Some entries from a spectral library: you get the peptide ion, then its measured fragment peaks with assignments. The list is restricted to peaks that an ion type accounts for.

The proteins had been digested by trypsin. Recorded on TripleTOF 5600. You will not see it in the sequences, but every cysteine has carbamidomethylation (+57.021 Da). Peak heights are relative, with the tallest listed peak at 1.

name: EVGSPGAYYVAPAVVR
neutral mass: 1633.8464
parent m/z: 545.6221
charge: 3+
ProductMz Abundance Annotation
136.075 0.31 imm. Y
201.123 0.13 a2+
226.115 0.11 int PGA
229.123 0.06 b2+
268.166 0.10 int VAP
355.160 0.15 b4-H2O+
389.180 0.08 int PGAY
444.297 0.11 y4+
509.240 0.08 b6-H2O+
541.344 1.00 y5+
580.268 0.09 b7-H2O+
598.294 0.07 b7+
612.383 0.38 y6+
711.454 0.31 y7+
743.330 0.09 b8-H2O+
761.357 0.09 b8+
874.510 0.09 y8+
906.392 0.07 b9-H2O+
924.412 0.16 b9+
1262.693 0.12 y12+
//
Est. probability: 99%